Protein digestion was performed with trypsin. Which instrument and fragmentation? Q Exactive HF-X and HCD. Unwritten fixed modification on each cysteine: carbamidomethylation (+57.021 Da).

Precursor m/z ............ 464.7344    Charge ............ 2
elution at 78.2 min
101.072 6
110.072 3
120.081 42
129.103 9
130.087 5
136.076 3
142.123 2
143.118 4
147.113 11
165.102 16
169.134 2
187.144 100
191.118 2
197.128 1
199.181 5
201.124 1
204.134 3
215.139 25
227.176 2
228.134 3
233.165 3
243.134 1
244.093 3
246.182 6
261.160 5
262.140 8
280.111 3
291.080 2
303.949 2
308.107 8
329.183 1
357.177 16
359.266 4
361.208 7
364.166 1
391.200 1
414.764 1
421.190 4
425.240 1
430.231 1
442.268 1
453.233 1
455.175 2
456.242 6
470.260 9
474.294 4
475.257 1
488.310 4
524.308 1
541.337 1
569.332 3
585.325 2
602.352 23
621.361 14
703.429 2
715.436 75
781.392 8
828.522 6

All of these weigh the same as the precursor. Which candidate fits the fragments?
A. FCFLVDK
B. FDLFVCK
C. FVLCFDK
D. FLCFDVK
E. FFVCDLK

A, i.e. FCFLVDK.

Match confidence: 0.99
Fragment assignments:
y1	147.113
y2	262.140
y3	361.208
y4	474.294
y5	621.361
y6	781.392
y6(2+)	391.200
b2	308.107
b3	455.175
y1-H2O	129.103
y1-NH3	130.087
a2	280.111
internal-CFL	421.190
internal-FLVD	475.257
Imm-F	120.081
Likely also present: TLINELVK, 2+, precursor 465.29. Ions: b2 215.139, y2 246.182, y3 359.266, b4 442.268, y4 488.310, y5 602.352, y6 715.436, y7 828.522